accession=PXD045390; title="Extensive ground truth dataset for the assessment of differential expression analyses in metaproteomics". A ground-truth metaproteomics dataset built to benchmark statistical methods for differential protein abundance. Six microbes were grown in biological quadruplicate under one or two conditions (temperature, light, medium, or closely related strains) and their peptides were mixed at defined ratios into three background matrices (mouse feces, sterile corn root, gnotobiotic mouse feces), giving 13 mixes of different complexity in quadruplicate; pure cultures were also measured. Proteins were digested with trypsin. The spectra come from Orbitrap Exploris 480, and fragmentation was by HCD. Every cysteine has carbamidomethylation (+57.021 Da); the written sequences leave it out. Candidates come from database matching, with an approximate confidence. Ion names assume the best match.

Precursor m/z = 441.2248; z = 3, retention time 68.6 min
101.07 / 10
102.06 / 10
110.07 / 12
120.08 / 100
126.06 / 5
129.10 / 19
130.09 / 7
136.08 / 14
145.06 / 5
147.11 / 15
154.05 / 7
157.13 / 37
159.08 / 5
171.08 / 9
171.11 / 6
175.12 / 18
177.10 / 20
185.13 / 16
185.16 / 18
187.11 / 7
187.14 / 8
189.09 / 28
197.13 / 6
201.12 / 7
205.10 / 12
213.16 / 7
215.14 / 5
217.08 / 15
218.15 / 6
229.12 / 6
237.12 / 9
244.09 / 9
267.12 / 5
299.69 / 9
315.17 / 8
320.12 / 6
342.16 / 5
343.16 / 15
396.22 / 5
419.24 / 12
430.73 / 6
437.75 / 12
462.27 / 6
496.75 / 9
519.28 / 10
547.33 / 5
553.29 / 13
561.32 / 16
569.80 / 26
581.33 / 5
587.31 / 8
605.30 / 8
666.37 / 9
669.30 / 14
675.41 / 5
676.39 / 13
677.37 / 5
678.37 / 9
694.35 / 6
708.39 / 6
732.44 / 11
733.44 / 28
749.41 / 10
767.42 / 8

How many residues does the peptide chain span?
Residues: 11.

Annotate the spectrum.
* 175.12 = y1
* 419.24 = y3
* 547.33 = y4
* 678.37 = y5
* 749.41 = y6
* 496.75 = y8++
* 553.29 = y9++
* 217.08 = b2
* 430.73 = y7-NH3++
* 189.09 = a2
* 101.07 = immonium Q
* 102.06 = immonium E
* 120.08 = immonium F

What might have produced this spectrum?
SELDQAMKPFR, high, 99%

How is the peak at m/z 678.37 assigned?
At m/z 678.37 the ion is y5, which denotes the last 5 residues (MKPFR), charge 1+.

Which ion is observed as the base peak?
Ion: immonium F. m/z: 120.08. Corresponds to the immonium ion of phenylalanine.

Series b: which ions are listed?
b2.

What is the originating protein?
histidine kinase (RL0769, Q1ML90, Rhizobium johnstonii), residues 1244 to 1254; number of other genes with the same peptide: 14.